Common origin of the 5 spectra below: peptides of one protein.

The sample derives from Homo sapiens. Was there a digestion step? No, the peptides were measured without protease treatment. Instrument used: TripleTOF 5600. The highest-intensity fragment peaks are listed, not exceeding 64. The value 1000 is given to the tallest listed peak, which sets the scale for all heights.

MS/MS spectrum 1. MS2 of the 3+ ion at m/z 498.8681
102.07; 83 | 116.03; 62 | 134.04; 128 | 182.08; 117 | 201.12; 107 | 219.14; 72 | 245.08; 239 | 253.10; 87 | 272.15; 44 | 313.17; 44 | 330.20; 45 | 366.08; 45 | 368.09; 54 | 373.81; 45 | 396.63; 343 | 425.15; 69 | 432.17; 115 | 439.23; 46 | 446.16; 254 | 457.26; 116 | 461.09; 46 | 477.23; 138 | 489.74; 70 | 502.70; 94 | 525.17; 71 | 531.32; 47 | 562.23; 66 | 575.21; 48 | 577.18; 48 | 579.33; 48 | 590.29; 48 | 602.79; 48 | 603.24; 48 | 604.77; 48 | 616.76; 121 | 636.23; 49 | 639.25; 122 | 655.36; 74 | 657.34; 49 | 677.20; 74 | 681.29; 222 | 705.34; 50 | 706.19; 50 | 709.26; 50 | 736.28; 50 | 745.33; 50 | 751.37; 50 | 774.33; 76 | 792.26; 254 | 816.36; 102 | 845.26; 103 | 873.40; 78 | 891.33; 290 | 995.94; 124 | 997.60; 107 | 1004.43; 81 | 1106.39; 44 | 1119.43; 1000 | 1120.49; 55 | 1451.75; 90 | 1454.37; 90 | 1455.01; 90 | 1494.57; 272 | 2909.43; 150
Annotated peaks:
y1 +D 134.04
b2 +HD 253.10
b7 792.26
b7++ 396.63
b8 +V 891.33
b8++ 446.16
b9 +I 1004.43
b9++ 502.70
b10 +D 1119.43
b11++ +I 616.76
b12++ +E 681.29
y1-H2O 116.03
y2-H2O 245.08
internal DGHD 425.15
First choice: HDGHDDDVIDIED (confidence 90%)

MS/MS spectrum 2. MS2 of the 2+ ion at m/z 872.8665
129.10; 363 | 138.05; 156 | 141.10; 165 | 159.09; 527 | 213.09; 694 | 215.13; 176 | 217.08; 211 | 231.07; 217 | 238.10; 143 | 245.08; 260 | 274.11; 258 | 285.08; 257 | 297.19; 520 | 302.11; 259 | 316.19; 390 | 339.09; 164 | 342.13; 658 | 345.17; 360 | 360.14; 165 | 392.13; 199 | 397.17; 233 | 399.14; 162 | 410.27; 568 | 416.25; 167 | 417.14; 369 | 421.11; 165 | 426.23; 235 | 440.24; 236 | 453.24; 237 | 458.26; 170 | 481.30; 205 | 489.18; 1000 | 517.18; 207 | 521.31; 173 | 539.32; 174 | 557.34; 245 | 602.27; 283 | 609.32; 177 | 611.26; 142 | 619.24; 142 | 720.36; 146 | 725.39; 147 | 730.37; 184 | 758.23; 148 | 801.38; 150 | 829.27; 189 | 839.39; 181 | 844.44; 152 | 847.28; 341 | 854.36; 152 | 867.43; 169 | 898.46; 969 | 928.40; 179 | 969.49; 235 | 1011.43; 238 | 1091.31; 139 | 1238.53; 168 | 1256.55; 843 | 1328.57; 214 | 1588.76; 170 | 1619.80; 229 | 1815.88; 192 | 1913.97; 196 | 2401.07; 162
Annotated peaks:
y3 +DEE 392.13
y4 +P 489.18
y5 +I 602.27
y6 +K 730.37
y7 +A 801.38
y8 +P 898.46
y9 +A 969.49
y12 +DED 1328.57
b2 +DD 231.07
b3 +W 417.14
b7 847.28
b11 1256.55
b3-H2O 399.14
b6-H2O 758.23
b7-H2O 829.27
b11-H2O 1238.53
internal PAK 297.19
internal PDE 342.13
internal PAKI 410.27
imm. W 159.09
First choice: DDWDEDAPAKIPDEE (confidence 99%)

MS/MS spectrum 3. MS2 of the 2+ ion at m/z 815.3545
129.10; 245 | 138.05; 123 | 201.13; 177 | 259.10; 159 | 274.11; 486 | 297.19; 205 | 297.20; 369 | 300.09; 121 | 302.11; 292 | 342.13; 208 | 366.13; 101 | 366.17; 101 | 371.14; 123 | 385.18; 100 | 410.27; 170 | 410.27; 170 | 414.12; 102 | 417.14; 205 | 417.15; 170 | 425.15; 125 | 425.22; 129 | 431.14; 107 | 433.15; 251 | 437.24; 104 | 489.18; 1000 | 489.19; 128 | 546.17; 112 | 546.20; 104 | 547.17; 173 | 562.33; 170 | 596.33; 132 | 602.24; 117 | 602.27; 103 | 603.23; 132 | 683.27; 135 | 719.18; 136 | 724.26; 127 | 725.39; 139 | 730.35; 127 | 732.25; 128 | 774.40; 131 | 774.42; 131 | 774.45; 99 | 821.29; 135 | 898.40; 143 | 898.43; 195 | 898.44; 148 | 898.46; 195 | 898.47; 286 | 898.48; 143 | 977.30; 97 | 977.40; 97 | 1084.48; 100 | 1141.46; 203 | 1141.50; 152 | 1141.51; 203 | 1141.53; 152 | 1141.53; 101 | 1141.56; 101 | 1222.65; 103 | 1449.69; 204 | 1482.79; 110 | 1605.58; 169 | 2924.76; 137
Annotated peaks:
y4 489.18
y5 +I 602.27
y6 +K 730.35
y8 +PA 898.46
y10 +DA 1084.48
b2 +DW 302.11
b3 +D 417.14
b4 +E 546.17
b6 +DA 732.25
b10 1141.51
y2-H2O 259.10
a2 274.11
internal PAK 297.20
internal PDE 342.13
internal PAKI 410.27
internal DEDA 431.14
First choice: DWDEDAPAKIPDEE (confidence 99%)

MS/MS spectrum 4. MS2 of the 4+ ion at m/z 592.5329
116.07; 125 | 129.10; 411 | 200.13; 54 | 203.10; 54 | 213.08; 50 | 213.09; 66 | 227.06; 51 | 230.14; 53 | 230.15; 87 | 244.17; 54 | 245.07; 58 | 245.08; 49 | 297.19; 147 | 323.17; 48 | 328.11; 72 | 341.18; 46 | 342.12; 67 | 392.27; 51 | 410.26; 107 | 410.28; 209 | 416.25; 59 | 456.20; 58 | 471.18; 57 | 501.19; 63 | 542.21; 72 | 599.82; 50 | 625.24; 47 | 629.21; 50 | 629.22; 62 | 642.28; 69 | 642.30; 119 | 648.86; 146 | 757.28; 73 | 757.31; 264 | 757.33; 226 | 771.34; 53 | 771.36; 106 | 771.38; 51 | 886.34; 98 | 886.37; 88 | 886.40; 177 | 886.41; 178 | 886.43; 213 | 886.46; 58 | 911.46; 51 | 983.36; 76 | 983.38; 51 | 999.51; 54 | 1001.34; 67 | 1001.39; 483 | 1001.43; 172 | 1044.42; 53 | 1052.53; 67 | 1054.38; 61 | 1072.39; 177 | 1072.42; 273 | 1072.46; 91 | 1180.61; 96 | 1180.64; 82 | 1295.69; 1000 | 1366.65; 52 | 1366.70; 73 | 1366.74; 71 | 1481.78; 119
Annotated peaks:
y1 +P 116.07
y2 +K 244.17
y4 +AT 416.25
y8 886.41
y9 +I 999.51
y11++ +AK 599.82
y12 +P 1295.69
y13 +A 1366.74
y14 +D 1481.78
b3 +KPD 341.18
b4 +D 456.20
b5 +W 642.28
b6 +D 757.31
b7 +E 886.37
b8 +D 1001.39
b8++ 501.19
b9 +A 1072.42
y7-H2O 771.34
y11-H2O 1180.61
b3-H2O 323.17
b5-NH3 625.24
b8-H2O 983.38
b9-H2O 1054.38
a9 1044.42
internal PD 213.09
internal DE-H2O 227.06
internal TK 230.15
internal DE 245.08
internal PAK 297.19
internal PDD 328.11
internal PAKI 410.28
internal PDEE 471.18
internal PDEEA 542.21
internal PDDWD 629.22
First choice: KPDDWDEDAPAKIPDEEATKP (confidence 99%)

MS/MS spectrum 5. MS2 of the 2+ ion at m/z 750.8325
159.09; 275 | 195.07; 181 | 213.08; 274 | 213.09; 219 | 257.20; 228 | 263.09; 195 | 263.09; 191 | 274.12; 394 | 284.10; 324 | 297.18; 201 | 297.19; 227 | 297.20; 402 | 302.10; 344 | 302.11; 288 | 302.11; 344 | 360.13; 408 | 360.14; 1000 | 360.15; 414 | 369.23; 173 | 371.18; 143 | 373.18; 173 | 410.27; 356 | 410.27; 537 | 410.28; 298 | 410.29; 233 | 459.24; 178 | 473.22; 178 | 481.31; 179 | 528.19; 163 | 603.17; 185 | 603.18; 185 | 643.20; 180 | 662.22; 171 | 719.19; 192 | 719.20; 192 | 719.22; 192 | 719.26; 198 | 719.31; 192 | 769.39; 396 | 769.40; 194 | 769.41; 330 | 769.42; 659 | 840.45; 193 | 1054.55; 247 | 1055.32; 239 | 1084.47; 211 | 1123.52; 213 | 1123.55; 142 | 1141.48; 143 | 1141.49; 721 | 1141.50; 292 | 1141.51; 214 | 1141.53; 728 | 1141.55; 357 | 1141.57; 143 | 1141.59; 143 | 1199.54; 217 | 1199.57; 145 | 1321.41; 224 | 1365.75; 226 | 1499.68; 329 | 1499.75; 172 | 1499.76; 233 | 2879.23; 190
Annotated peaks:
y2 +DE 263.09
y3 +P 360.14
y4 +I 473.22
y7 +PAK 769.41
y8 +A 840.45
y11 +DED 1199.54
b2 +DW 302.11
b10 1141.51
b2-H2O 284.10
b5-H2O 643.20
b10-H2O 1123.52
a2 274.12
internal PAK 297.19
internal PAKI 410.27
imm. W 159.09
First choice: DWDEDAPAKIPDE (confidence 99%)

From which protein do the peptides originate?
Calnexin (CANX, P27824).

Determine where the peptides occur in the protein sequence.
HDGHDDDVIDIED (21-33), KPDDWDEDAPAKIPDEEATKP (300-320), DDWDEDAPAKIPDEE (302-316), DWDEDAPAKIPDE (303-315), DWDEDAPAKIPDEE (303-316).

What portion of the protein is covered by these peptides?
Residues covered: 34; residues in the protein: 592; coverage: 6%.